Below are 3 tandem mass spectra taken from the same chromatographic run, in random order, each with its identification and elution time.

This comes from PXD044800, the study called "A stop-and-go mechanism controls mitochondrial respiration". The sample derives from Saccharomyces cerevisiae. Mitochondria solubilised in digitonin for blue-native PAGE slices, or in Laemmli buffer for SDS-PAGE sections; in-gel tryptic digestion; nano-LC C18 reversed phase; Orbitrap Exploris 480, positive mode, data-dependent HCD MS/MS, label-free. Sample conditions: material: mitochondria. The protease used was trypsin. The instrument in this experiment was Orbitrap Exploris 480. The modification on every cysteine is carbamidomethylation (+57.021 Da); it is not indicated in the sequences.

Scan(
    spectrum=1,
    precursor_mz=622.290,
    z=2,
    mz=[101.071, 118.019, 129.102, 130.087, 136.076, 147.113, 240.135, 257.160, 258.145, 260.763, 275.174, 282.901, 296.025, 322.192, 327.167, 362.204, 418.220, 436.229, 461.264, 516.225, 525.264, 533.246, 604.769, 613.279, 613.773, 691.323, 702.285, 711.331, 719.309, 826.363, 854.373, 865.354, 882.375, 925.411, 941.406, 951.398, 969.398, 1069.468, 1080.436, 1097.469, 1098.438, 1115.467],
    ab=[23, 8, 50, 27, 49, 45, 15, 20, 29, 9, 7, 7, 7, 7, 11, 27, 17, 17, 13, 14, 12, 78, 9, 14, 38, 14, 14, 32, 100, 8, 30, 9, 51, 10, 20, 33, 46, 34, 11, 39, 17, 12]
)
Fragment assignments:
719.309 → b6
533.246 → b4
882.375 → b7
129.102 → y1-18
136.076 → immonium Y
969.398 → b8
147.113 → y1
1097.469 → b9
613.773 → precursor-17^2+
1069.468 → y9-18
951.398 → b8-18
711.331 → y6
258.145 → y2-17
130.087 → y1-17
362.204 → y3
101.071 → immonium Q
941.406 → a8
257.160 → y2-18
418.220 → b3
613.279 → precursor-18^2+
702.285 → b6-17
516.225 → b4-17
525.264 → y4
1080.436 → b9-17
865.354 → b7-17
826.363 → y7
275.174 → y2
Leading candidate: RFNN[+0.9840]GEYSQK
Confidence: confident
tR = 35.6 min

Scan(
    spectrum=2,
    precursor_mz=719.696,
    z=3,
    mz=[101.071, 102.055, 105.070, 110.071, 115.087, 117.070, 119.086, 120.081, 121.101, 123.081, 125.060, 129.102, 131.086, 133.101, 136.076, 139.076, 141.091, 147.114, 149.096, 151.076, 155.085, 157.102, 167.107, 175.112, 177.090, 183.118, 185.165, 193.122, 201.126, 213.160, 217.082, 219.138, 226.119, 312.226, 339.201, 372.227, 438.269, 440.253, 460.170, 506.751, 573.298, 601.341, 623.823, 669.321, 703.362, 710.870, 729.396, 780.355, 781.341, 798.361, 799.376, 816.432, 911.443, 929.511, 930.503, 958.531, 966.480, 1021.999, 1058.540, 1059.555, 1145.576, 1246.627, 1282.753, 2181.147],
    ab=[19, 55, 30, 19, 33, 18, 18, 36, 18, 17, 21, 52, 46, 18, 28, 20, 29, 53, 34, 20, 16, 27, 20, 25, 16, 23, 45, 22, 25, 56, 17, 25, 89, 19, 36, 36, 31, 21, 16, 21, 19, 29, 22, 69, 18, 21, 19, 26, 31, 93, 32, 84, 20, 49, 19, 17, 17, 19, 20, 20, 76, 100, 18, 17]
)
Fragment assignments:
1246.627 → y10
798.361 → b7
226.119 → b2
816.432 → y6
1145.576 → y9
669.321 → b6
102.055 → immonium E
147.114 → y1
129.102 → y1-18
929.511 → y7
339.201 → b3
438.269 → y3
781.341 → b7-17
601.341 → y4
136.076 → immonium Y
780.355 → b7-18
201.126 → int. LS
623.823 → y10^2+
440.253 → b4
1058.540 → y8
911.443 → b8
573.298 → y9^2+
1021.999 → y17-17^2+
101.071 → immonium Q
729.396 → y5
217.082 → int. SE
966.480 → y16^2+
460.170 → int. TNDE
Leading candidate: PQLTNDEITSELSQYYKK
Confidence: confident
tR = 111.4 min

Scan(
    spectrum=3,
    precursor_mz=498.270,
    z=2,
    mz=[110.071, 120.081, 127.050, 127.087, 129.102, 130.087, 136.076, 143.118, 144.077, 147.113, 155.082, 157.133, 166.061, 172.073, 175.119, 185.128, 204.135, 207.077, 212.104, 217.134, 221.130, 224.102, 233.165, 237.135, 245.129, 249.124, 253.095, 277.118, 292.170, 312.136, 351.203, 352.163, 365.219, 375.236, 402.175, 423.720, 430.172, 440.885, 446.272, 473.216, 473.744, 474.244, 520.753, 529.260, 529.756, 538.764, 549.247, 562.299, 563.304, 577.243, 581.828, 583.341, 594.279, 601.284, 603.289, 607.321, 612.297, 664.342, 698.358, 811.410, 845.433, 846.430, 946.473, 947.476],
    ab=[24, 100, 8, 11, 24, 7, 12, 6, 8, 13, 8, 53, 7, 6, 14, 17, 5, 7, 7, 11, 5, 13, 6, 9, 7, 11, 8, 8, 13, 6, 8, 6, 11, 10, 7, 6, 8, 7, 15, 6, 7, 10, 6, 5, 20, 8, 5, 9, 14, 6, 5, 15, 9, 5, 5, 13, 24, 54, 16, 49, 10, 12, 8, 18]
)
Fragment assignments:
120.081 → immonium F
664.342 → y7
157.133 → a2
811.410 → y8
129.102 → y1-18
185.128 → b2
607.321 → y6
147.113 → y1
365.219 → y3
130.087 → y1-17
Leading candidate: ALFGGNAFAK
Confidence: confident
tR = 93.3 min